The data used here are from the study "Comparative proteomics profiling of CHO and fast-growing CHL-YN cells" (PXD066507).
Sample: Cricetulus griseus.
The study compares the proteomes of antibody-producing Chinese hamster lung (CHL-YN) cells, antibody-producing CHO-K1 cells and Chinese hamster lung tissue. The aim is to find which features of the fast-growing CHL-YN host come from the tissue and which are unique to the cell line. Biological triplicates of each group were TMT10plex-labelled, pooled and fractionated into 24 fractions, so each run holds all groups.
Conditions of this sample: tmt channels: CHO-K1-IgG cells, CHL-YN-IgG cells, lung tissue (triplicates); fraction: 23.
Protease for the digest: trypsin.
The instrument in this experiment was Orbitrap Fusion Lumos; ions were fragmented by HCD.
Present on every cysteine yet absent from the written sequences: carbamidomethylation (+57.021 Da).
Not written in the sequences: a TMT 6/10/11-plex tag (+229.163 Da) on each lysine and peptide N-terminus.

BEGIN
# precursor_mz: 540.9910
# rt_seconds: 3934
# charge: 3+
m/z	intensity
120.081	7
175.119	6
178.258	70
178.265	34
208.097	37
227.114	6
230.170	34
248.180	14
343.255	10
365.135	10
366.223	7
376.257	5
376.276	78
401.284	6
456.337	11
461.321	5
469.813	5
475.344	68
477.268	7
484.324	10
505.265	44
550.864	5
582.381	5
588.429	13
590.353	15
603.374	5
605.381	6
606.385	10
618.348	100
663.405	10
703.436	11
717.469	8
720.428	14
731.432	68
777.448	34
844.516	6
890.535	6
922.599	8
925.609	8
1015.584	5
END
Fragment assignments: 376.276 [y1], 475.344 [y2], 606.385 [y3], 663.405 [y4], 720.428 [y5], 777.448 [y6], 890.535 [y7], 505.265 [b3], 618.348 [b4], 731.432 [b5], 844.516 [b6], 1015.584 [b9], 477.268 [a3], 590.353 [a4], 703.436 [a5], 230.170 [whole tag]
Top candidate: SGMIILGGGMVK
Confidence: 99%
Theoretical neutral mass: 1619.9509 Da
Mass error: +0.2 ppm
Bonds covered: 9 of 11
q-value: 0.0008
Organism: Cricetulus griseus